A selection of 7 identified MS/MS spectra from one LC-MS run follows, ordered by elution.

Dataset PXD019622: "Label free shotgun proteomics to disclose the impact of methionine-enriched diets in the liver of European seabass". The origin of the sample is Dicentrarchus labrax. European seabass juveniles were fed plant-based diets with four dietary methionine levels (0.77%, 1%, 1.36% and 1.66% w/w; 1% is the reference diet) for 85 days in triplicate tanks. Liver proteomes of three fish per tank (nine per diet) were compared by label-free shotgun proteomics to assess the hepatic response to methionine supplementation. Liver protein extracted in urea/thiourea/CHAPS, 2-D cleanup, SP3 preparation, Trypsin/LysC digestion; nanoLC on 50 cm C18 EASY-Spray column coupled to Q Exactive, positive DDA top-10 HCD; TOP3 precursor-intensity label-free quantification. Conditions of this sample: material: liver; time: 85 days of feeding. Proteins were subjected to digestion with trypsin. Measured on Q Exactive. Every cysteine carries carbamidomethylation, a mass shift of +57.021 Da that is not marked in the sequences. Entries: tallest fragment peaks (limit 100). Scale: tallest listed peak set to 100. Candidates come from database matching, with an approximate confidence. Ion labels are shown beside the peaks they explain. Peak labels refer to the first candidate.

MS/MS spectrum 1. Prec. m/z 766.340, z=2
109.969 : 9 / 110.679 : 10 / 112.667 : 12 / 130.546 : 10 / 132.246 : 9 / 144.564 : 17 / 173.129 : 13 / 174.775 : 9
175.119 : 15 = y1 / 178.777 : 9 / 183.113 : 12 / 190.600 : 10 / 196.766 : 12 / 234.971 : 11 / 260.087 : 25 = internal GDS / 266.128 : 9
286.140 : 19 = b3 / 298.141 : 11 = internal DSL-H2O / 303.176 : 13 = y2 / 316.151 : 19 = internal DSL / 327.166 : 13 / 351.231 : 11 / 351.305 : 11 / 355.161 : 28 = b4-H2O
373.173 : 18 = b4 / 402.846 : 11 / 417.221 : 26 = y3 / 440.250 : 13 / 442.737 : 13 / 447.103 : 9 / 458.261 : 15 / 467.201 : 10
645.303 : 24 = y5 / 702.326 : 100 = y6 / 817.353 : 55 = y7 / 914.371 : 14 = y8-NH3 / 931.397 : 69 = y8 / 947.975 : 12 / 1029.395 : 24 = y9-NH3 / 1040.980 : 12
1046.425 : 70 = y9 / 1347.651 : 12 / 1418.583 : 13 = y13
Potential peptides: {"IGDSLDNN(deam)GNNNQR": "99%"}
PTMs: deamidation on N8; Explained intensity: 65%; Cleavages seen: 11 of 13; Species: Dicentrarchus labrax

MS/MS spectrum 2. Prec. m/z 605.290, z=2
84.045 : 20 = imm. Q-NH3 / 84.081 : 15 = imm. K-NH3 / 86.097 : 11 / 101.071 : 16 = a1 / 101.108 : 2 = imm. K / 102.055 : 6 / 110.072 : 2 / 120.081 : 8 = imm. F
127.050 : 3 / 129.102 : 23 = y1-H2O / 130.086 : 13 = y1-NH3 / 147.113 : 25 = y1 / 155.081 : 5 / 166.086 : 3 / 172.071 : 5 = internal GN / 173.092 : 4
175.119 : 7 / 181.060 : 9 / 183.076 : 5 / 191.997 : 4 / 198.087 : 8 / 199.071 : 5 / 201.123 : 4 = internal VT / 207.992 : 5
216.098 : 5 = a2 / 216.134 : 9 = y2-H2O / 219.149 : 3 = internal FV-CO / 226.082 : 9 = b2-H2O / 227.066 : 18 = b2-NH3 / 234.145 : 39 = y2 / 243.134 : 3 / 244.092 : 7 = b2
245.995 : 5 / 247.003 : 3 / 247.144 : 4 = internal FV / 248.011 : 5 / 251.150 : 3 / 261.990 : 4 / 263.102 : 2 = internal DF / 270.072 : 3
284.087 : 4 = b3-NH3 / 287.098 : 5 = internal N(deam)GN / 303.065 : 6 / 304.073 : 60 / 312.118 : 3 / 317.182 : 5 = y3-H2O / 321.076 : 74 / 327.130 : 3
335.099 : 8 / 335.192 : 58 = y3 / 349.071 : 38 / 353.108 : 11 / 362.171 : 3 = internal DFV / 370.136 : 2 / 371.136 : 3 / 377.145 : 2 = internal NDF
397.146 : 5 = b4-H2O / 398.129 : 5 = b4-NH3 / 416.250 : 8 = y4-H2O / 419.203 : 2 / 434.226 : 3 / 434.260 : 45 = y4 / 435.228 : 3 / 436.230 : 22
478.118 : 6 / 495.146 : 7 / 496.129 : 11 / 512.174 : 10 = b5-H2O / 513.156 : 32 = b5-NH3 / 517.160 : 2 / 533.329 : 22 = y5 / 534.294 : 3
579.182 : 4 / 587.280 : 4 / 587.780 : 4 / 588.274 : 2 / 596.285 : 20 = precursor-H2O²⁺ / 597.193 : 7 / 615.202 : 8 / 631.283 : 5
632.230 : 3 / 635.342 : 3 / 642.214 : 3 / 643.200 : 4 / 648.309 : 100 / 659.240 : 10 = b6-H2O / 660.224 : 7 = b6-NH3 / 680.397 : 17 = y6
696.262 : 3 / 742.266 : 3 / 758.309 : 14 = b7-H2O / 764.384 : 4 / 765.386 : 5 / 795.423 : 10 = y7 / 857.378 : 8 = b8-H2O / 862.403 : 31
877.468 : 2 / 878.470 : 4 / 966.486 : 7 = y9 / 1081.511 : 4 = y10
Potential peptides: {"QN(deam)GNDFVVTSK": "99%"}
PTMs: deamidation on N2; Explained intensity: 48%; Cleavages seen: 9 of 10

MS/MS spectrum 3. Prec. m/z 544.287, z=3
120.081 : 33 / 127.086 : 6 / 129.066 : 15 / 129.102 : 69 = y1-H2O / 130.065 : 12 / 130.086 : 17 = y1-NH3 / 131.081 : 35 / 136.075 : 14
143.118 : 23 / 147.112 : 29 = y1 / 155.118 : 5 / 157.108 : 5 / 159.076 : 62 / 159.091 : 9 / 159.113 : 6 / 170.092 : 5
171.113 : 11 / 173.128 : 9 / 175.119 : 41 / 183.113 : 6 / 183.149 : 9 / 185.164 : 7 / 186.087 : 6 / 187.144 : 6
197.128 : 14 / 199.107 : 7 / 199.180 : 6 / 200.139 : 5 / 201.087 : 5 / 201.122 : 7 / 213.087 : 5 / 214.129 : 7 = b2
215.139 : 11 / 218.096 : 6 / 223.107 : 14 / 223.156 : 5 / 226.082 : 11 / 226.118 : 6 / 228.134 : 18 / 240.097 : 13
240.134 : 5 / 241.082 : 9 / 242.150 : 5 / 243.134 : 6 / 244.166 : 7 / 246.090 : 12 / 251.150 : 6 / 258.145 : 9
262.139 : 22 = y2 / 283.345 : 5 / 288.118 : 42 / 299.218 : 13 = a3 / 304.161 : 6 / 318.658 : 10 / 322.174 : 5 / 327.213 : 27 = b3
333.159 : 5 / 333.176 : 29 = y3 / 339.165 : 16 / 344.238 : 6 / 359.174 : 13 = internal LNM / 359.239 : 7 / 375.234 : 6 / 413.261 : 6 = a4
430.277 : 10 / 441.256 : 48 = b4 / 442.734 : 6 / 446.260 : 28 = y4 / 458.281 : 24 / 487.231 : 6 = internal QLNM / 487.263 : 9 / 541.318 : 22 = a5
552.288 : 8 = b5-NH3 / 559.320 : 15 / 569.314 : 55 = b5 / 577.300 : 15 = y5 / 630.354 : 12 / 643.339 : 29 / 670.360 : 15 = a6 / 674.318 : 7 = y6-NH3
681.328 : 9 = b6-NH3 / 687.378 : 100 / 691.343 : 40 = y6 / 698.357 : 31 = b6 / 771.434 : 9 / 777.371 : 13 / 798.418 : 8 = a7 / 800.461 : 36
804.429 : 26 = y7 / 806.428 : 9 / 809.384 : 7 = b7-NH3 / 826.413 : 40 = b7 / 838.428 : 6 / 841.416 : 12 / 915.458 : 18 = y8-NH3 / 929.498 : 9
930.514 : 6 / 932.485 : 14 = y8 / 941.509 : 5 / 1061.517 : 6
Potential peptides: {"RGLNQEQLNMLADK at M+1": "99%"}
PTMs: none; Explained intensity: 40%; Cleavages seen: 12 of 13; Species: Dicentrarchus labrax

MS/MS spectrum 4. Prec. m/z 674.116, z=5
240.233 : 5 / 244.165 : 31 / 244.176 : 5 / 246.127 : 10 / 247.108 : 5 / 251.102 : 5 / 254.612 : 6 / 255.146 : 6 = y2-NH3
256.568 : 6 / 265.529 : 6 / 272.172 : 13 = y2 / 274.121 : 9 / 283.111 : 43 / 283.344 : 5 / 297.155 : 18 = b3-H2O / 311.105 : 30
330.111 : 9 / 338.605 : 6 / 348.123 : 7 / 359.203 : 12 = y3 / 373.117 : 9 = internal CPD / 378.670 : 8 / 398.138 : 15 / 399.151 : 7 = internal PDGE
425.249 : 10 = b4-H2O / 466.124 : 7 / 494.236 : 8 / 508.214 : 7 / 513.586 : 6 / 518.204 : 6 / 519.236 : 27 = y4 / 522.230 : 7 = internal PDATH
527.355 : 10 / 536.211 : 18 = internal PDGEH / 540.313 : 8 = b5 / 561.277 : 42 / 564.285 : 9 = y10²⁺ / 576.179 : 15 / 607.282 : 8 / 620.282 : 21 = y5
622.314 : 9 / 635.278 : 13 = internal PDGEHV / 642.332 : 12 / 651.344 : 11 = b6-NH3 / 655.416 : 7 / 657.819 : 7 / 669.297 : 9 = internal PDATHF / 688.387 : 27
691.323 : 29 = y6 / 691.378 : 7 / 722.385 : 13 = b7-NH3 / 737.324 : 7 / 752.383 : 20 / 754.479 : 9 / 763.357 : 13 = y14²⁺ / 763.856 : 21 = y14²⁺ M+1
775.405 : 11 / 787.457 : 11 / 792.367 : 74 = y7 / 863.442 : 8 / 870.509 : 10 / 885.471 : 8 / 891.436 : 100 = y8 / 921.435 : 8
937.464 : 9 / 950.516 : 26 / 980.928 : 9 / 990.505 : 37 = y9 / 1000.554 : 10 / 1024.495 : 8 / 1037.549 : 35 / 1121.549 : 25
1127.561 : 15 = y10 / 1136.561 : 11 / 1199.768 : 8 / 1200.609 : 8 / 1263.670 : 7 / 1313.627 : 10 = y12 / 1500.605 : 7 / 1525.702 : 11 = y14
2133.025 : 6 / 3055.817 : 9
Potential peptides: {"QVSKPQAPDATHFSWCPDGEHVVTATCSPR at M+1": "90%"}
PTMs: only the fixed ones; Explained intensity: 44%; Cleavages seen: 12 of 29; Species: Dicentrarchus labrax

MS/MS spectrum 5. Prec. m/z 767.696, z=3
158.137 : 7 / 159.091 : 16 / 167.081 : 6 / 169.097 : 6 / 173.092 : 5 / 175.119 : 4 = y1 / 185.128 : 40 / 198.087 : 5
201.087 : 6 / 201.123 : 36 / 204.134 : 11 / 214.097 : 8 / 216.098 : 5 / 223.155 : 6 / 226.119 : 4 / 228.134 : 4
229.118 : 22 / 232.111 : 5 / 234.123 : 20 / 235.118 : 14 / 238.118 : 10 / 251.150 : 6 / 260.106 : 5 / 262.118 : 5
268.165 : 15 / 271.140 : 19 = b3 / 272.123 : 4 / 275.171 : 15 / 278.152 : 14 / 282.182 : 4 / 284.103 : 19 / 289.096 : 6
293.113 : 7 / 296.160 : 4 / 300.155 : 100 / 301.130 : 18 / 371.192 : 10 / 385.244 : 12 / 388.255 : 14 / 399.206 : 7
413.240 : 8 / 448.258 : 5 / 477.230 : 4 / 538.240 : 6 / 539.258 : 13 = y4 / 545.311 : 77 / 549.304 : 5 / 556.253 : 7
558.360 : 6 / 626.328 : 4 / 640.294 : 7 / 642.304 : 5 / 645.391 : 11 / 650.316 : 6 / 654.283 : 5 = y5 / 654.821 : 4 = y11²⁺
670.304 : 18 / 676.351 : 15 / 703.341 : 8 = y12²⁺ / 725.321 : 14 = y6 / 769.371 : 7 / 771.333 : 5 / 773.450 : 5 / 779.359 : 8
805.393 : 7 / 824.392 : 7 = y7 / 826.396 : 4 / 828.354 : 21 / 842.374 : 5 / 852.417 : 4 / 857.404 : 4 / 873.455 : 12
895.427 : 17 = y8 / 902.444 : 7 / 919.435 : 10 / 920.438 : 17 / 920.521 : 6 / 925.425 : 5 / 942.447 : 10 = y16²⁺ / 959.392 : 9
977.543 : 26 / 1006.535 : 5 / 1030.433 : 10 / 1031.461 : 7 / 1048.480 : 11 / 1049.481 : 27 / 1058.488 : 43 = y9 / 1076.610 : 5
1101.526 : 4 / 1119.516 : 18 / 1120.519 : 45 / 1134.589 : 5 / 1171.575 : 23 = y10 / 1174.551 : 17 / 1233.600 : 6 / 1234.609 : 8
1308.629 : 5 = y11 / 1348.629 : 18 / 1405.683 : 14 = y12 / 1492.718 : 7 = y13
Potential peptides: {"GVNFYEVSPHIYAVADNSYR": "90%"}
PTMs: none; Explained intensity: 16%; Cleavages seen: 13 of 19; Species: Dicentrarchus labrax

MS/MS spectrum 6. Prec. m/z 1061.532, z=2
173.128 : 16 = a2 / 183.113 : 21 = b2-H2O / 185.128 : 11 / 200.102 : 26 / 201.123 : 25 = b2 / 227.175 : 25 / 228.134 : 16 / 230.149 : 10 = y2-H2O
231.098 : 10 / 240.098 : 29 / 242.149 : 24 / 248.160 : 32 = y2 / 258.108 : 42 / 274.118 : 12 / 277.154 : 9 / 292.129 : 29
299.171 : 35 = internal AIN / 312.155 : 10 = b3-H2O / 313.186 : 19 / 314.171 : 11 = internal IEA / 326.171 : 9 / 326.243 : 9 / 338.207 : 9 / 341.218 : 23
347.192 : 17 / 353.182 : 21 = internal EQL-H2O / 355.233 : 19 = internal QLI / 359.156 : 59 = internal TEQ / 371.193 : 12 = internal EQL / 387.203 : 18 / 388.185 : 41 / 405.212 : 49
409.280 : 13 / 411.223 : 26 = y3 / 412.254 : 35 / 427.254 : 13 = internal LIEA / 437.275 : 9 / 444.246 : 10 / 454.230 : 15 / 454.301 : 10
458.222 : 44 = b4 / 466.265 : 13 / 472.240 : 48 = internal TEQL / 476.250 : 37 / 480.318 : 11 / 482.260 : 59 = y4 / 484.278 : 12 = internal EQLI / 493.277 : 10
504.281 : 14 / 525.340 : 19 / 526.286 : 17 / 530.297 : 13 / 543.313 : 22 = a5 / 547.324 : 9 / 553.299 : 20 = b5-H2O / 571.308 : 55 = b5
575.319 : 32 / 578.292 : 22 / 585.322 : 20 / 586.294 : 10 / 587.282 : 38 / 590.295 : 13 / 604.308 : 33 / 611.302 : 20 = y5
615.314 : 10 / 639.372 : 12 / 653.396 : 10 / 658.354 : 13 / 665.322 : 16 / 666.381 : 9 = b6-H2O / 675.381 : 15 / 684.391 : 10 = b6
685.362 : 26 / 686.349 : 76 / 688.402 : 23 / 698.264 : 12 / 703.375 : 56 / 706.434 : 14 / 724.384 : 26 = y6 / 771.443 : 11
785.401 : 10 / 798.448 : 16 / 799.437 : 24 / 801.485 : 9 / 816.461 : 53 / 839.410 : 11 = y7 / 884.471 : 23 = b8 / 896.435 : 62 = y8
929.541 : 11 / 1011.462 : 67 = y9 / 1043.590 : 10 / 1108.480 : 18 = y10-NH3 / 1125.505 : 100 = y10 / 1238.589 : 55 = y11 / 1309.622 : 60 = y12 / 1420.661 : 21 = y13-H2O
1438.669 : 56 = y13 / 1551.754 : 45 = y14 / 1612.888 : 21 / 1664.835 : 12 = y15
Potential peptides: {"VTEQLIEAINN(deam)GDLEAYTK": "99%"}
PTMs: deamidation on N11; Explained intensity: 48%; Cleavages seen: 15 of 18; Species: Dicentrarchus labrax

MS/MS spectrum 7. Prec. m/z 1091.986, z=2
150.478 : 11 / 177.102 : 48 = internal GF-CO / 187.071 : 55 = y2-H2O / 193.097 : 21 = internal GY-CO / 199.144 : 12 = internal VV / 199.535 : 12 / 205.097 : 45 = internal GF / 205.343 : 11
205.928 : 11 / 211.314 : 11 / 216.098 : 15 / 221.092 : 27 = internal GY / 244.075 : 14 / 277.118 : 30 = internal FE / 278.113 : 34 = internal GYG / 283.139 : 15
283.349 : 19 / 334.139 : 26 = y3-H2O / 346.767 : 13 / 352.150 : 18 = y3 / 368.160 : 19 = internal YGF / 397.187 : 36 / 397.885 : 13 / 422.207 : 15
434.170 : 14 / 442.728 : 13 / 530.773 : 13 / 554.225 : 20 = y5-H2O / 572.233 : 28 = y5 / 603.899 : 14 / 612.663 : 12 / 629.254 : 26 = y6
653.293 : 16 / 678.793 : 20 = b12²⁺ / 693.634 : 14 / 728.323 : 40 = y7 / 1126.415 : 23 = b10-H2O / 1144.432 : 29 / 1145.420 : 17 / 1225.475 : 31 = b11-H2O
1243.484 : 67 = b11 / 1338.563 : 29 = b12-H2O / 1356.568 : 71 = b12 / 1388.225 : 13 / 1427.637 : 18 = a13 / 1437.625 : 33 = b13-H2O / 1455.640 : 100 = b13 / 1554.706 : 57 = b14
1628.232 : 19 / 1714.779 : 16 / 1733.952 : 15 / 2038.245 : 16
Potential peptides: {"ECSSEELDHGVLVVGYGFEG": "90%"}
PTMs: only the fixed ones; Explained intensity: 68%; Cleavages seen: 6 of 19; Specificity: one end was not made by the enzyme